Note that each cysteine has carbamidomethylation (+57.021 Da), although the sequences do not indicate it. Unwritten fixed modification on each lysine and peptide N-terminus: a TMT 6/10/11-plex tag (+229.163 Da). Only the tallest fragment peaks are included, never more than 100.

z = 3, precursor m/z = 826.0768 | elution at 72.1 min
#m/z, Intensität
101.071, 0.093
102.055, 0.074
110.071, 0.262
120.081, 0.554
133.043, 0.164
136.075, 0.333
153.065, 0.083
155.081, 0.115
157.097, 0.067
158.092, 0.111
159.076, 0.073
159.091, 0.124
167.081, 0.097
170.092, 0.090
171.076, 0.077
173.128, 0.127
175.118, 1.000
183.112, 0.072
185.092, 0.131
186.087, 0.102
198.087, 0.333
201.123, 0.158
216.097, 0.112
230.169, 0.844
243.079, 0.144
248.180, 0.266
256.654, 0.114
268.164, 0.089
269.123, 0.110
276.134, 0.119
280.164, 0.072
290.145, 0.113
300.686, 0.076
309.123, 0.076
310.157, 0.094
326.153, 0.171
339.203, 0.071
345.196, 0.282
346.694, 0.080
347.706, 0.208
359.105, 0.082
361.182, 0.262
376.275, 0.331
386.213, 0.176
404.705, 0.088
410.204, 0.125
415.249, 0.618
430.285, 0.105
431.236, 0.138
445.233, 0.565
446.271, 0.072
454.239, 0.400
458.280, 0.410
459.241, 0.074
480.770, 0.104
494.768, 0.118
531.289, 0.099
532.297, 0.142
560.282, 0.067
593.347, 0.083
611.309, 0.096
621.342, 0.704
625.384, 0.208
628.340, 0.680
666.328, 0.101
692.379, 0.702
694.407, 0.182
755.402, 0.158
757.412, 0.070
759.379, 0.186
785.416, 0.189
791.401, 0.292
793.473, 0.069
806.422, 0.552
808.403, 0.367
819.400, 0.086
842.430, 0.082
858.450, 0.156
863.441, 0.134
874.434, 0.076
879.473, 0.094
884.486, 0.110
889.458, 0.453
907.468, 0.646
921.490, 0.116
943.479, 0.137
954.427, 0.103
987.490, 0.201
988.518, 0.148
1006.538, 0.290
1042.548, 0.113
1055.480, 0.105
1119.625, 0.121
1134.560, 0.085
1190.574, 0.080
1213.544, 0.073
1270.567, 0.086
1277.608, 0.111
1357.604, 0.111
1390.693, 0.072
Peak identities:
- 175.12: y1
- 230.17: tag ion
- 621.34: b3
- 692.38: b4
- 628.34: y6
- 907.47: b6
- 806.42: b5
- 889.46: b6-H2O
- 458.28: b2
- 136.08: imm(Y)
- 198.09: internal-NT-H2O
- 791.40: y7
- 1006.54: b7
- 345.20: b1
- 361.18: y3
- 201.12: internal-TV
- 988.52: b7-H2O
- 173.13: internal-TV-CO
- 1119.63: b8
- 155.08: internal-PG
- 290.15: y2
- 216.10: internal-NT
- 158.09: y1-NH3
- 1357.60: y13
- 1055.48: y9
- 430.29: a2
- 954.43: y8
- 186.09: internal-AN
- 531.29: y5
- 611.31: y6-NH3
- 879.47: a6
- 268.16: internal-PGI
- 1270.57: y12
- 593.35: a3
- 159.08: internal-GT
- 1213.54: y11
- 183.11: internal-TV-H2O
- 339.20: internal-PGIA
Peptide call: DLYANTVLSGGTTM[+31.9898]YPGIADR
Posterior probability: 45%
Alternative assignments: DLYANTVLSGGTTM[+31.9898]YPGLADR 45%
These differ only by I and L, which have the same mass.

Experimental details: The sample under study is from Mus musculus. Sample conditions: material: CD4+ T cell blasts; extract: streptavidin affinity purification; mixed: p110δ-AviTag vs control pull-down, unstimulated vs TCR-stimulated. Proteins were cut into peptides with trypsin. Instrument: Q Exactive Plus (fragmentation by HCD).